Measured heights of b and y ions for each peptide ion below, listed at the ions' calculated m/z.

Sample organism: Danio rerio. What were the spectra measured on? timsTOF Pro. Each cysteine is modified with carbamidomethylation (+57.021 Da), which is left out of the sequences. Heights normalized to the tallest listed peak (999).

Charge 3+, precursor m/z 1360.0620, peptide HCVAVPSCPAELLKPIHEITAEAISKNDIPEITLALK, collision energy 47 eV
298.097 = 432 <b2>
331.234 = 864 <y3>
397.165 = 432 <b3>
468.202 = 999 <b4>
545.366 = 122 <y5>
567.271 = 945 <b5>
658.450 = 364 <y6>
751.356 = 310 <b7>
813.477 = 378 <y15++>
884.545 = 648 <y8>
911.386 = 135 <b8>
997.629 = 162 <y9>
1076.556 = 135 <b19++>
1127.080 = 270 <b20++>
1153.634 = 243 <y21++>
1226.699 = 446 <y11>
1319.180 = 500 <b24++>
1354.794 = 122 <y12>
1362.696 = 904 <b25++>
1426.744 = 526 <b26++>

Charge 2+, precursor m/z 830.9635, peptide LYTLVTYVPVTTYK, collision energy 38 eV
277.155 = 681 <b2>
310.176 = 189 <y2>
378.202 = 999 <b3>
411.224 = 280 <y3>
491.286 = 651 <b4>
512.271 = 151 <y4>
590.355 = 363 <b5>
611.340 = 68 <y5>
691.403 = 250 <b6>
708.393 = 961 <y6>
807.461 = 704 <y7>
854.466 = 166 <b7>
953.534 = 83 <b8>
970.524 = 189 <y8>
1071.572 = 68 <y9>
1170.641 = 295 <y10>
1283.725 = 250 <y11>
1384.772 = 151 <y12>

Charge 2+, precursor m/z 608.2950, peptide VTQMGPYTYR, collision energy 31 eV
201.123 = 999 <b2>
329.182 = 303 <b3>
338.182 = 89 <y2>
439.230 = 366 <y3>
460.222 = 223 <b4>
517.244 = 606 <b5>
602.293 = 170 <y4>
699.346 = 401 <y5>
756.367 = 437 <y6>
887.408 = 348 <y7>
1015.467 = 392 <y8>
1116.514 = 89 <y9>

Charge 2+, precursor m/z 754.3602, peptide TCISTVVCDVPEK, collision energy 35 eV
262.086 = 435 <b2>
373.208 = 999 <y3>
375.170 = 324 <b3>
462.202 = 240 <b4>
472.277 = 435 <y4>
563.249 = 278 <b5>
587.304 = 324 <y5>
662.318 = 83 <b6>
747.334 = 166 <y6>
761.386 = 537 <b7>
846.403 = 564 <y7>
945.471 = 250 <y8>
1046.519 = 194 <y9>
1133.551 = 287 <y10>
1135.512 = 83 <b10>
1246.635 = 92 <y11>

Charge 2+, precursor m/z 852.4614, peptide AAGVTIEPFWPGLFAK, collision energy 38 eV
218.150 = 606 <y2>
299.171 = 470 <b4>
365.218 = 658 <y3>
400.219 = 265 <b5>
478.302 = 487 <y4>
513.303 = 324 <b6>
535.324 = 85 <y5>
632.377 = 239 <y6>
642.346 = 504 <b7>
739.398 = 205 <b8>
818.456 = 999 <y7>
886.467 = 256 <b9>
965.524 = 333 <y8>
1062.577 = 273 <y9>
1072.546 = 290 <b10>
1191.620 = 649 <y10>
1304.704 = 77 <y11>
1405.751 = 546 <y12>

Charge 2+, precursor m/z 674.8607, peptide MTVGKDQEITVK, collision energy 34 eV
233.095 = 391 <b2>
332.164 = 255 <b3>
347.229 = 999 <y3>
389.185 = 288 <b4>
460.313 = 266 <y4>
517.280 = 130 <b5>
589.356 = 310 <y5>
632.307 = 304 <b6>
717.414 = 402 <y6>
760.366 = 293 <b7>
832.441 = 391 <y7>
889.408 = 461 <b8>
960.536 = 109 <y8>
1002.492 = 54 <b9>
1017.557 = 125 <y9>
1103.540 = 130 <b10>
1116.626 = 375 <y10>
1202.609 = 49 <b11>
1217.674 = 60 <y11>

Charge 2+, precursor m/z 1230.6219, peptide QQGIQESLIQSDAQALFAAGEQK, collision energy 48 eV
257.124 = 788 <b2>
314.146 = 703 <b3>
427.230 = 774 <b4>
461.235 = 689 <y4>
532.273 = 281 <y5>
555.289 = 999 <b5>
603.310 = 141 <y6>
684.331 = 408 <b6>
750.378 = 310 <y7>
771.363 = 408 <b7>
863.462 = 436 <y8>
884.447 = 900 <b8>
934.499 = 281 <y9>
997.531 = 774 <b9>
1062.558 = 647 <y10>
1125.590 = 183 <b10>
1133.595 = 127 <y11>
1248.622 = 324 <y12>
1335.654 = 915 <y13>
1526.745 = 155 <b14>
1597.782 = 169 <b15>